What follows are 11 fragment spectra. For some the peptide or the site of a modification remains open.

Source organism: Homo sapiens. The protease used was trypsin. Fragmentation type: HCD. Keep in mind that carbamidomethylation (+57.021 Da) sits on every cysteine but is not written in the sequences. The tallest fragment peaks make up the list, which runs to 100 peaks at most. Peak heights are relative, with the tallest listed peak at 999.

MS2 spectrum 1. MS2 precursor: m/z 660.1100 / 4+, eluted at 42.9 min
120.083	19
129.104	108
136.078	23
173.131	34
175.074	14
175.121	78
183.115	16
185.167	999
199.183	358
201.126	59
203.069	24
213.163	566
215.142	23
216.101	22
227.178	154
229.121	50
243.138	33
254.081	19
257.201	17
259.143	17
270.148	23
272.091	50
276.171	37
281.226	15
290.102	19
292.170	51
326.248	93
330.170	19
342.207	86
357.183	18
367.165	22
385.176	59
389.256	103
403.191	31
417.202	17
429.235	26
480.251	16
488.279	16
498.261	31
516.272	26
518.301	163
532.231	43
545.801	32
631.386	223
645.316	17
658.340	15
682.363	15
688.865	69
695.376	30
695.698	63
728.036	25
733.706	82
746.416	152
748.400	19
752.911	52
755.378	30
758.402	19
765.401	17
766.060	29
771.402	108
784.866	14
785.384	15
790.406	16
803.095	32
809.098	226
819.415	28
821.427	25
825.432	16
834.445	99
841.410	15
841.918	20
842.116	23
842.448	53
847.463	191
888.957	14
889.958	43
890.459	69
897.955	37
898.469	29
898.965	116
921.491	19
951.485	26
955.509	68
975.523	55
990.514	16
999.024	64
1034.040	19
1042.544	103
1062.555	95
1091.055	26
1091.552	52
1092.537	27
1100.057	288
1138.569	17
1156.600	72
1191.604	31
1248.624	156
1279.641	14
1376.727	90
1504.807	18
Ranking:
#1 IVLLDSSLEYKKGESQTDIEITR [firm]
Mods: none
Precursor error: +7.6 ppm
Backbone bonds with an ion: 22 of 22
Protein match: T-complex protein 1 subunit gamma (CCT3, P49368)
Residues: 238-260
Peak identities: 136.078 immonium Y | 173.131 int(SL-CO) | 175.074 int(SS) | 175.121 y1 | 183.115 int(SL-H2O) | 185.167 a2 | 199.183 int(LL-CO) | 201.126 int(SL) | 203.069 int(DS) | 213.163 b2 | 215.142 int(IT) | 216.101 int(SQ) | 227.178 int(LL) | 229.121 int(LD) | 243.138 int(LE) | 257.201 int(KK) | 259.143 y2-NH3 | 272.091 int(DSS-H2O) | 276.171 y2 | 290.102 int(DSS) | 292.170 int(YK) | 326.248 b3 | 330.170 int(SLE) | 342.207 int(LLD) | 389.256 y3 | 417.202 int(SSLE) | 518.301 y4 | 631.386 y5 | 688.865 y12²⁺ | 733.706 y19³⁺ | 746.416 y6 | 752.911 y13²⁺ | 771.402 y20³⁺ | 809.098 y21³⁺ | 825.432 y14-H2O²⁺ | 834.445 y14²⁺ | 842.116 y22³⁺ | 842.448 y22³⁺ 13C | 847.463 y7 | 889.958 y15-H2O²⁺ | 890.459 y15-NH3²⁺ | 898.965 y15²⁺ | 955.509 y16²⁺ | 975.523 y8 | 990.514 y17-NH3²⁺ | 999.024 y17²⁺ | 1042.544 y18²⁺ | 1062.555 y9 | 1091.055 y19-H2O²⁺ | 1091.552 y19-NH3²⁺ | 1100.057 y19²⁺ | 1156.600 y20²⁺ | 1191.604 y10 | 1248.624 y11 | 1376.727 y12 | 1504.807 y13

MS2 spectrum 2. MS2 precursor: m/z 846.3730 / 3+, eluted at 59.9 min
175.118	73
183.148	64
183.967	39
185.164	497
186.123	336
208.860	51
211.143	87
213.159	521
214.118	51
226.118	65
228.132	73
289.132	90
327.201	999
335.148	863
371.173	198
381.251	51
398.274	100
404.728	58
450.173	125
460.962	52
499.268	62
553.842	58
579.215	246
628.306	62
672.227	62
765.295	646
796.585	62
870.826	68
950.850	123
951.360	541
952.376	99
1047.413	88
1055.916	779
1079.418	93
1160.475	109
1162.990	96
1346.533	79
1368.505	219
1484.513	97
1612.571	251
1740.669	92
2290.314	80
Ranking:
#1 VLNVPLCKEDCEQWWEDCR as its M+1 isotope [good]
Mods: only the fixed ones
Backbone bonds with an ion: 12 of 18
Protein match: Folate receptor alpha (FOLR1, P15328)
Residues: 129-147
Peak identities: 175.118 y1 | 183.148 int(PL-CO) | 185.164 a2 | 186.123 int(NV-CO) | 211.143 int(PL) | 213.159 b2 | 214.118 int(NV) | 228.132 int(LN) | 289.132 int(CK) | 327.201 b3 | 335.148 y2 | 371.173 int(PLC) | 450.173 y3 | 499.268 int(PLCK) | 579.215 y4 | 628.306 int(PLCKE) | 765.295 y5 | 950.850 y13²⁺ | 951.360 y13²⁺ 13C | 1047.413 y15-NH3²⁺ | 1055.916 y15²⁺ | 1368.505 y9 | 1612.571 y11 | 1740.669 y12

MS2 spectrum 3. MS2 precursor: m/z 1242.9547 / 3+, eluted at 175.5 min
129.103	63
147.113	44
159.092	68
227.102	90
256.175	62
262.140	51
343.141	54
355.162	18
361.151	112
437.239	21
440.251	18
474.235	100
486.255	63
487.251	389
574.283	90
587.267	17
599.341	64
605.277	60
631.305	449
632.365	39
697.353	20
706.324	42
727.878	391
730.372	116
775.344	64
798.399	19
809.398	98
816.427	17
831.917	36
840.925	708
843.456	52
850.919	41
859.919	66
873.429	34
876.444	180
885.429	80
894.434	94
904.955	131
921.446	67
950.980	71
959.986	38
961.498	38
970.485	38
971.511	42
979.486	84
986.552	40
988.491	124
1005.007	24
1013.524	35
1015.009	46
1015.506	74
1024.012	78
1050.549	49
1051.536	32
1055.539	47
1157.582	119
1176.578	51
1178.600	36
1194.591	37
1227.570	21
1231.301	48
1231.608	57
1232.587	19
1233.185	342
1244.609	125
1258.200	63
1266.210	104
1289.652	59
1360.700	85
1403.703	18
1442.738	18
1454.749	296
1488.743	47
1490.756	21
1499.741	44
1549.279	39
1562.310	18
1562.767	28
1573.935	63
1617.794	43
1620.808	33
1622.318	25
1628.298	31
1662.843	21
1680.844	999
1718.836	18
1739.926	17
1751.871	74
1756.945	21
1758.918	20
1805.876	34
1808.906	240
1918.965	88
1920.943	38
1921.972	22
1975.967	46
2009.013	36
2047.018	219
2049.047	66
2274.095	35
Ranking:
#1 SSWLMTSKPSALAQETSLGAPEPLSGEQLVGSPQDK [firm]
Mods: none
Precursor error: -1.0 ppm
Backbone bonds with an ion: 26 of 35
Protein match: DNA excision repair protein ERCC-6-like (ERCC6L, Q2NKX8)
Residues: 1157-1192
Peak identities: 129.103 y1-H2O | 147.113 y1 | 159.092 immonium W | 227.102 int(PE) | 262.140 y2 | 343.141 b3-H2O | 355.162 int(GAPE) | 361.151 b3 | 437.239 int(PEPL) | 440.251 int(PSALA) | 474.235 b4 | 486.255 y9²⁺ | 487.251 y4 | 574.283 y5 | 587.267 b5-H2O | 605.277 b5 | 631.305 y6 | 706.324 b6 | 727.878 y14²⁺ | 730.372 y7 | 775.344 b7-H2O | 809.398 b15²⁺ | 831.917 y16-H2O²⁺ | 840.925 y16²⁺ | 843.456 y8 | 850.919 b16-H2O²⁺ | 859.919 b16²⁺ | 876.444 y17²⁺ | 894.434 b17-H2O²⁺ | 904.955 y18²⁺ | 921.446 b8 | 950.980 b18-H2O²⁺ | 959.986 b18²⁺ | 961.498 y19²⁺ | 971.511 y9 | 979.486 b19-H2O²⁺ | 988.491 b19²⁺ | 1005.007 y20²⁺ | 1015.009 b20-H2O²⁺ | 1015.506 b20-NH3²⁺ | 1024.012 b20²⁺ | 1055.539 y21²⁺ | 1157.582 y11 | 1176.578 b11 | 1227.570 y12-NH3 | 1244.609 y12 | 1289.652 b12 | 1360.700 b13 | 1403.703 y28²⁺ | 1454.749 y14 | 1488.743 b14 | 1617.794 b15 | 1620.808 b32²⁺ | 1662.843 y16-H2O | 1680.844 y16 | 1718.836 b16 | 1751.871 y17 | 1805.876 b17 | 1808.906 y18 | 1918.965 b18 | 1921.972 y19 | 1975.967 b19 | 2009.013 y20 | 2047.018 b20

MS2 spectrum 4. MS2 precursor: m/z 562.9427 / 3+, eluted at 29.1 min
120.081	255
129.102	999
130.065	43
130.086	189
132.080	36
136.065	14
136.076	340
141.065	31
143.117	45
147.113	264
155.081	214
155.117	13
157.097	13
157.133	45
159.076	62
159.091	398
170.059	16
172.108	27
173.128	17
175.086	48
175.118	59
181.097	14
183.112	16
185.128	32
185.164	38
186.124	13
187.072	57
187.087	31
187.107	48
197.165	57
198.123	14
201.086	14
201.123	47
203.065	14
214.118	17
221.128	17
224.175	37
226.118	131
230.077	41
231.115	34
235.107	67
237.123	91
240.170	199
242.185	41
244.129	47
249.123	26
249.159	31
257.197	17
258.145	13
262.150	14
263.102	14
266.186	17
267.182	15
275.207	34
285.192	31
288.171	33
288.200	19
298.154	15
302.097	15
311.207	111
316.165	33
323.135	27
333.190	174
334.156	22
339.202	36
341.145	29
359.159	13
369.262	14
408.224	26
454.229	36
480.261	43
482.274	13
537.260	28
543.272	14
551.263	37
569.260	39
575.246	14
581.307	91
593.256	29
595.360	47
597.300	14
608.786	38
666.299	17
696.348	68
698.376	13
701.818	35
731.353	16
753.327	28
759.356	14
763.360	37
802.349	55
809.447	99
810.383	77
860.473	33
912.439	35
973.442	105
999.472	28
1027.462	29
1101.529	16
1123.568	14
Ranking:
#1 [+43.0058]-KIADDKYNDTFWK [firm]
Mods: carbamylation on the N-terminus
Precursor error: +0.8 ppm
Backbone bonds with an ion: 11 of 12
Protein match: Endoplasmin (HSP90B1, P14625)
Residues: 474-486
Peak identities: 120.081 immonium F | 129.102 y1-H2O | 130.086 y1-NH3 | 136.076 immonium Y | 147.113 y1 | 159.091 immonium W | 172.108 b1 | 257.197 a2 | 267.182 b2-H2O | 285.192 b2 | 302.097 int(ADD) | 316.165 y2-NH3 | 333.190 y2 | 339.202 b3-NH3 | 359.159 int(DDK) | 454.229 b4-NH3 | 480.261 y3 | 569.260 b5-NH3 | 581.307 y4 | 608.786 y9²⁺ | 666.299 y10²⁺ | 701.818 y11²⁺ | 810.383 y6 | 973.442 y7 | 1101.529 y8

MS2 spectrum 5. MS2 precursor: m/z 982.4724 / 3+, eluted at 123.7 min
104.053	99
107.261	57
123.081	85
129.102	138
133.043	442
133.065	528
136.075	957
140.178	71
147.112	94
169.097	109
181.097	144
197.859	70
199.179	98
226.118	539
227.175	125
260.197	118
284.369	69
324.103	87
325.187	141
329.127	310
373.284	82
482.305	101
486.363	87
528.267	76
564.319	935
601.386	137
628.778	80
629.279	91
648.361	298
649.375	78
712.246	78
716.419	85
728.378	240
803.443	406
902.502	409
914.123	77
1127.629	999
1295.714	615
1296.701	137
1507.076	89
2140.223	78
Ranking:
#1 LLEGDGGPNTGGMGAYCPAPQVSN[+0.9840]DLLLK [good]
Mods: deamidation on N24
Precursor error: +0.2 ppm
Backbone bonds with an ion: 12 of 28
Protein match: Trifunctional purine biosynthetic protein adenosine-3 (GART, P22102)
Residues: 221-249
Peak identities: 104.053 immonium M | 129.102 y1-H2O | 133.043 immonium C(cam) | 136.075 immonium Y | 147.112 y1 | 169.097 int(PA) | 199.179 a2 | 226.118 int(PQ) | 227.175 b2 | 260.197 y2 | 324.103 int(YC) | 325.187 int(PQV) | 329.127 int(CPA) | 373.284 y3 | 486.363 y4 | 528.267 b5 | 564.319 y10²⁺ | 601.386 y5 | 648.361 y12²⁺ | 716.419 y6 | 728.378 y13²⁺ | 803.443 y7 | 1127.629 y10 | 1295.714 y12

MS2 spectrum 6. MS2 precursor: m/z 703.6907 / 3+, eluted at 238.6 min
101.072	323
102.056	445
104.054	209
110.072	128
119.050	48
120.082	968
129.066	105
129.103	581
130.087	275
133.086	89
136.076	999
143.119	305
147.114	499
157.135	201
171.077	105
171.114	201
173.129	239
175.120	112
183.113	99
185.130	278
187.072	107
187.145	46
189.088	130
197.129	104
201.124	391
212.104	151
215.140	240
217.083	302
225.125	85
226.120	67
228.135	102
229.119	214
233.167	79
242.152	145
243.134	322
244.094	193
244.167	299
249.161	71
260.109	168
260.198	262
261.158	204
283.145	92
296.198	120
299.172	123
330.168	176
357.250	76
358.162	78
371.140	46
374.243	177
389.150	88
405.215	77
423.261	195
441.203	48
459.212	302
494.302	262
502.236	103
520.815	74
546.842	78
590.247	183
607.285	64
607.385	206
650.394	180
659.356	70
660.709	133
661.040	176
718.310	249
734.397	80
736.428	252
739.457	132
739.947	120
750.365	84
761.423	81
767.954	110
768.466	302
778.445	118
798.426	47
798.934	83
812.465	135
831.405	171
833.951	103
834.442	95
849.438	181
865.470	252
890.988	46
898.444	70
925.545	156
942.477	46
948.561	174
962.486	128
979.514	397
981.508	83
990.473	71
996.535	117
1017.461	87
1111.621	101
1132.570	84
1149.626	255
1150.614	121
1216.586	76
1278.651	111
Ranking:
#1 TDLEMQIEGLNEELAYLK [firm]
Mods: none
Precursor error: +7.4 ppm
Backbone bonds with an ion: 15 of 17
Protein match: Keratin, type I cytoskeletal 15 (KRT15, P19012)
Residues: 224-241
Peak identities: 101.072 immonium Q | 102.056 immonium E | 104.054 immonium M | 129.103 y1-H2O | 130.087 y1-NH3 | 136.076 immonium Y | 147.114 y1 | 189.088 a2 | 217.083 b2 | 260.198 y2 | 330.168 b3 | 358.162 int(DLE) | 371.140 int(EMQ-H2O) | 389.150 int(EMQ) | 423.261 y3 | 441.203 b4-H2O | 459.212 b4 | 494.302 y4 | 502.236 int(LEMQ) | 590.247 b5 | 607.385 y5 | 718.310 b6 | 736.428 y6 | 865.470 y7 | 962.486 y8-NH3 | 979.514 y8 | 1017.461 b9 | 1149.626 y10
Likely interfering peptide: VKYEETVFYGLQYILNK (3+, m/z 703.05): 261.158 y2 | 374.243 y3 | 650.394 y5 | 750.365 b6 | 778.445 y6 | 849.438 b7 | 948.561 y8 | 1111.621 y9

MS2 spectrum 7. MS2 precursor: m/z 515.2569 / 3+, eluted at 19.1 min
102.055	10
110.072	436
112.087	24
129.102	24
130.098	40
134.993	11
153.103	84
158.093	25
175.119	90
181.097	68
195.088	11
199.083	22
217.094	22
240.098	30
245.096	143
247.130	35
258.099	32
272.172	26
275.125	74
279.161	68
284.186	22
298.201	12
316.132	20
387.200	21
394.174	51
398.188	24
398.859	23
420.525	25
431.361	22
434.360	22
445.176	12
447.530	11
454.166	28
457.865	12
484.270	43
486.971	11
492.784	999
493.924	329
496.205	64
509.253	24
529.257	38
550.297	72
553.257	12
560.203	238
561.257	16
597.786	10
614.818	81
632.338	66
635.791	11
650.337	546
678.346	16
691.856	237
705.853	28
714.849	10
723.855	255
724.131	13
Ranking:
#1 PM[+15.9949]AEDPVRPSSSVR [firm]
Mods: oxidation on M2
Precursor error: +1.8 ppm
Backbone bonds with an ion: 8 of 13
Protein match: Probable helicase senataxin (SETX, Q7Z333)
Residues: 1168-1181
Peak identities: 102.055 immonium E | 112.087 immonium R-NH3 | 158.093 y1-NH3 | 175.119 y1 | 181.097 b2-CH4SO | 245.096 b2 | 316.132 b3 | 445.176 b4 | 484.270 y9-NH3²⁺ | 492.784 y9²⁺ | 493.924 parent-CH4SO³⁺ | 496.205 b5-CH4SO | 509.253 parent-H2O³⁺ | 550.297 y10²⁺ | 560.203 b5 | 614.818 y11²⁺ | 632.338 y6 | 635.791 b12²⁺ | 650.337 y12²⁺ | 691.856 y13-CH4SO²⁺ | 714.849 y13-H2O²⁺ | 723.855 y13²⁺

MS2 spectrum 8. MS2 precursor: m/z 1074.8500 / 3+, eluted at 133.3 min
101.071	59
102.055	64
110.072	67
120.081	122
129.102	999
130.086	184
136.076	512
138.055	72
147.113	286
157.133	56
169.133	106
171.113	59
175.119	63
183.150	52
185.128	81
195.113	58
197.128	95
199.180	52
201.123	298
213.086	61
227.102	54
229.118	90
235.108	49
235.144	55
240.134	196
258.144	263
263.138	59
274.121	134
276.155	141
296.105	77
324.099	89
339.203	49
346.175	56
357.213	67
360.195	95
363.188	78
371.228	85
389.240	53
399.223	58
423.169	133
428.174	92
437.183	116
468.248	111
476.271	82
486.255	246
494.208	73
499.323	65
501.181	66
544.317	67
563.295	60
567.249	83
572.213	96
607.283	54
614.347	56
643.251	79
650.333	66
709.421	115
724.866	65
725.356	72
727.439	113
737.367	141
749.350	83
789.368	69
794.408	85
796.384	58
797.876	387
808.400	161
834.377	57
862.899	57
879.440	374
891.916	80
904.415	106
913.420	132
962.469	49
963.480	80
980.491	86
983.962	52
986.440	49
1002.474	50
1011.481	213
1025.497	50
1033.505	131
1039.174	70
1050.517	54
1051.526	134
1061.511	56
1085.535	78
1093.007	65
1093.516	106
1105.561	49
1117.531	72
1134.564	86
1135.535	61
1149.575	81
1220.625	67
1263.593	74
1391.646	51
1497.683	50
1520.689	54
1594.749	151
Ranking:
#1 DIKEKLCYVALDFEQEMAMVASSSSLEK as its M+1 isotope [tentative]
#2 DIKEKLCYVALDFEQ[+0.9840]EMAMVASSSSLEK [speculative]
The extra dalton could be deamidation or an isotope peak.
Protein match: POTE ankyrin domain family member J (POTEJ, P0CG39)
Residues: 874-901
Peak identities (first sequence): 101.071 immonium Q | 102.055 immonium E | 120.081 immonium F | 129.102 y1-H2O | 130.086 y1-NH3 | 136.076 immonium Y | 147.113 y1 | 201.123 a2 | 229.118 b2 | 258.144 y2-H2O | 276.155 y2 | 339.203 b3-H2O | 357.213 b3 | 371.228 y3-H2O | 389.240 y3 | 399.223 int(VALD) | 423.169 int(CYV) | 437.183 int(LCY) | 468.248 b4-H2O | 476.271 y4 | 486.255 b4 | 494.208 int(CYVA) | 499.323 int(IKEK) | 563.295 y5 | 614.347 b5 | 650.333 y6 | 709.421 b6-H2O | 724.866 b12²⁺ | 727.439 b6 | 737.367 y7 | 749.350 y14²⁺ | 808.400 y8 | 1033.505 b8-NH3 | 1050.517 b8 | 1051.526 b8 13C | 1149.575 b9 | 1220.625 b10 | 1497.683 y14

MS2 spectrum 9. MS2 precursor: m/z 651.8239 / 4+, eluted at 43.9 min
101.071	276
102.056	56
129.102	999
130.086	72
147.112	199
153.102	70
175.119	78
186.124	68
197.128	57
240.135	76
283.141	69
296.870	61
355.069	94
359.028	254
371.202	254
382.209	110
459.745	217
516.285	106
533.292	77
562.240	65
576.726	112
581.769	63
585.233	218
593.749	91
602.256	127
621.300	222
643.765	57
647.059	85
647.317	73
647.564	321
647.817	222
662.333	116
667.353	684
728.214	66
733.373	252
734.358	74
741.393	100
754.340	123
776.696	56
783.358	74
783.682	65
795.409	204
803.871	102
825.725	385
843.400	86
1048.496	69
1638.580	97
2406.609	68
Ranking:
#1 KKEQEPEKVDTEEDGKAEVASEK as its M+1 isotope [good]
Mods: none
Backbone bonds with an ion: 10 of 22
Protein match: A-kinase anchor protein 12 (AKAP12, Q02952)
Residues: 327-349
Peak identities: 101.071 immonium Q | 102.056 immonium E | 129.102 b2²⁺ | 130.086 y1-NH3 | 147.112 y1 | 459.745 y9²⁺ | 533.292 y5 | 647.059 parent-H2O⁴⁺ | 647.317 parent-NH3⁴⁺ | 647.564 parent-NH3⁴⁺ 13C | 647.817 parent-NH3⁴⁺ 13C2 | 662.333 y6 | 733.373 y7 | 754.340 y14²⁺ | 776.696 b21³⁺ | 803.871 y15²⁺ | 825.725 y22³⁺ | 843.400 b14²⁺

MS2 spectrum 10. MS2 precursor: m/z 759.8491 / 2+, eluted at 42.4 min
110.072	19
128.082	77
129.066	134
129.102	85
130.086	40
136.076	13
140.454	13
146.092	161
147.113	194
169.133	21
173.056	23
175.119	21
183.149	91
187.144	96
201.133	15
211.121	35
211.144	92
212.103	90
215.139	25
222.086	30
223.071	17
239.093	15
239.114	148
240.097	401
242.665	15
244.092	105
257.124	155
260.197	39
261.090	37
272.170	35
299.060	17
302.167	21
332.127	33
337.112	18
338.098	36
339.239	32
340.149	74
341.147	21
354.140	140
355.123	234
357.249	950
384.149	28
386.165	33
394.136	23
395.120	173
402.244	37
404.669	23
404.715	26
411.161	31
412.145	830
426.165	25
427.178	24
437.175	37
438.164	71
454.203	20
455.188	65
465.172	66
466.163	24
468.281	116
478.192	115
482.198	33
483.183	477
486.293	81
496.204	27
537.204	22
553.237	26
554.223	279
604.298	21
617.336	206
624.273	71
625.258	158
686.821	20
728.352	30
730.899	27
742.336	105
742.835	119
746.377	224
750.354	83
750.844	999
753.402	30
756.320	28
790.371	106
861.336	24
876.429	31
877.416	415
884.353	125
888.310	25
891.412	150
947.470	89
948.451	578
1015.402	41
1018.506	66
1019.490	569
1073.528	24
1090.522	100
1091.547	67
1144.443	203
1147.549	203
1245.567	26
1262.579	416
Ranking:
#1 QQDGAAAMEMQ[+0.9840]PLK [firm]
Mods: deamidation on Q11
Precursor error: -1.2 ppm
Backbone bonds with an ion: 12 of 13
Protein match: Plasma membrane calcium-transporting ATPase 2 (ATP2B2, Q01814)
Residues: 350-363
Peak identities: 129.066 int(GA) | 129.102 y1-H2O | 130.086 y1-NH3 | 147.113 y1 | 173.056 int(DG) | 183.149 int(PL-CO) | 211.144 int(PL) | 239.114 b2-H2O | 240.097 b2-NH3 | 244.092 int(QD) | 257.124 b2 | 260.197 y2 | 261.090 int(ME) | 332.127 int(AME) | 339.239 y3-H2O | 354.140 b3-H2O | 355.123 b3-NH3 | 357.249 y3 | 411.161 b4-H2O | 412.145 b4-NH3 | 468.281 y4-H2O | 482.198 b5-H2O | 483.183 b5-NH3 | 486.293 y4 | 553.237 b6-H2O | 554.223 b6-NH3 | 617.336 y5 | 624.273 b7-H2O | 625.258 b7-NH3 | 686.821 y13-H2O²⁺ | 746.377 y6 | 750.844 parent-H2O²⁺ | 877.416 y7 | 884.353 b9-H2O | 948.451 y8 | 1015.402 b10-H2O | 1019.490 y9 | 1090.522 y10 | 1144.443 b11-H2O | 1147.549 y11 | 1262.579 y12

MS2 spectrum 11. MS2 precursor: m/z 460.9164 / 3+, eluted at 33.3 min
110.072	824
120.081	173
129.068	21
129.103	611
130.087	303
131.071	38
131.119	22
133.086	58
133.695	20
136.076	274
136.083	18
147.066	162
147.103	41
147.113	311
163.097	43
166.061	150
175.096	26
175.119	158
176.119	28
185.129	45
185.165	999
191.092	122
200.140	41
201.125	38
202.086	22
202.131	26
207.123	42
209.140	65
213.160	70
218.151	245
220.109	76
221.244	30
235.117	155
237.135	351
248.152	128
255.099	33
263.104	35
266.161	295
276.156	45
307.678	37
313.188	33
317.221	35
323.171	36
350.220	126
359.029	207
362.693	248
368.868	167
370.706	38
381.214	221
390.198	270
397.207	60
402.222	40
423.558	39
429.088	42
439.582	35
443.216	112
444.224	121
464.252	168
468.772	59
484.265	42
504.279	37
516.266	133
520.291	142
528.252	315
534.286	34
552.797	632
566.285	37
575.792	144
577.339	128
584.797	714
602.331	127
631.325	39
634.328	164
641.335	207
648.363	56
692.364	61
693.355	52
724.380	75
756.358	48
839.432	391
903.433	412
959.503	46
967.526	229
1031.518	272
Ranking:
#1 LVHKFDLM[+15.9949]YAK [firm]
Mods: oxidation on M8
Precursor error: +0.2 ppm
Backbone bonds with an ion: 10 of 10
Protein match: Tubulin alpha-3E chain (TUBA3E, Q6PEY2)
Residues: 391-401
Peak identities: 110.072 immonium H | 120.081 immonium F | 129.103 y1-H2O | 130.087 y1-NH3 | 136.076 immonium Y | 147.113 y1 | 185.165 a2 | 200.140 y2-H2O | 201.125 y2-NH3 | 209.140 int(VH-CO) | 213.160 b2 | 218.151 y2 | 237.135 int(VH) | 263.104 int(FD) | 266.161 int(HK) | 350.220 b3 | 370.706 b6²⁺ | 381.214 y3 | 390.198 y9³⁺ | 439.582 parent-CH4SO³⁺ | 443.216 y7-H2O²⁺ | 464.252 y4-CH4SO | 484.265 y8-CH4SO²⁺ | 504.279 int(KFDL) | 516.266 y8²⁺ | 528.252 y4 | 552.797 y9-CH4SO²⁺ | 575.792 y9-H2O²⁺ | 577.339 y5-CH4SO | 584.797 y9²⁺ | 602.331 y10-CH4SO²⁺ | 634.328 y10²⁺ | 641.335 y5 | 692.364 y6-CH4SO | 756.358 y6 | 839.432 y7-CH4SO | 903.433 y7 | 967.526 y8-CH4SO | 1031.518 y8